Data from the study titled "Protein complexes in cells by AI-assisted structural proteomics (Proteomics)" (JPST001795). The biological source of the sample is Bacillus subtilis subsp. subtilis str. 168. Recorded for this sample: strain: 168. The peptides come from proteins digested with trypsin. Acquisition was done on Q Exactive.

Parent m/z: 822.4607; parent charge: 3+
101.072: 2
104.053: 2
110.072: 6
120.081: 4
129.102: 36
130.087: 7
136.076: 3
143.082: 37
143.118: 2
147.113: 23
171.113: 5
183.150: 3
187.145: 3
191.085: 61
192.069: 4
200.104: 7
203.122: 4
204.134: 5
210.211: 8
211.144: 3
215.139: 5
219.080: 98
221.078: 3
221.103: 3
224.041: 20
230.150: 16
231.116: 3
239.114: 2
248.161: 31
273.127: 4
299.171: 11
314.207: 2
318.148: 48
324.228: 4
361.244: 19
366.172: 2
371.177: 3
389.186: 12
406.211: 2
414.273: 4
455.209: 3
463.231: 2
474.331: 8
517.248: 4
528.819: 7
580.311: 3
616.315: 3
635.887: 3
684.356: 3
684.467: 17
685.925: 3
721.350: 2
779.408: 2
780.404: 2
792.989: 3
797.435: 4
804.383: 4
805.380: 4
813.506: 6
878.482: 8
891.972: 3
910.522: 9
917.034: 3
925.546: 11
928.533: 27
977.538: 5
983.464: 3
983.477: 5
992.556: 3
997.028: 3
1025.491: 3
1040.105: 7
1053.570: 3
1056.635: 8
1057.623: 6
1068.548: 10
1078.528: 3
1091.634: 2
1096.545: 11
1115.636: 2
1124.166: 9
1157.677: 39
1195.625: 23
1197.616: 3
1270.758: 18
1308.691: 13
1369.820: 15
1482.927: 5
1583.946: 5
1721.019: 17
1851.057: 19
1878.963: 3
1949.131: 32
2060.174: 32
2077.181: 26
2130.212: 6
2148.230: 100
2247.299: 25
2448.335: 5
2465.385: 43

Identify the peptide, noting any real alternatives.
SMVAQVEHTIVITKDEPIILTK (0.99)

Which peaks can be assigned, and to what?
ion	m/z
immonium Q	101.072
immonium M	104.053
immonium H	110.072
y1-H2O	129.102
y1-NH3	130.087
internal VA-CO	143.118
y1	147.113
internal VA	171.113
internal PI-CO	183.150
internal TI-CO	187.145
a2	191.085
internal AQ	200.104
internal MV-CO	203.122
internal PI	211.144
internal TI	215.139
b2	219.080
internal HT-H2O	221.103
y2-H2O	230.150
internal MV	231.116
internal HT	239.114
y2	248.161
internal VAQ	299.171
internal TIV	314.207
b3	318.148
internal PII	324.228
y3	361.244
b4-H2O	371.177
b4	389.186
y4	474.331
b5	517.248
y9++	528.819
b6	616.315
y11++	635.887
y6	684.467
y7	813.506
y8-H2O	910.522
y16-NH3++	917.034
y16++	925.546
y8	928.533
b9	983.464
y9	1056.635
a10	1068.548
b10-H2O	1078.528
b10	1096.545
y20-NH3++	1115.636
y20++	1124.166
y10	1157.677
b11	1195.625
y11	1270.758
b12	1308.691
y12	1369.820
y13	1482.927
y14	1583.946
y15	1721.019
b17	1878.963
y17	1949.131
y18-NH3	2060.174
y18	2077.181
y19-H2O	2130.212
y19	2148.230
y20	2247.299
parent	2465.385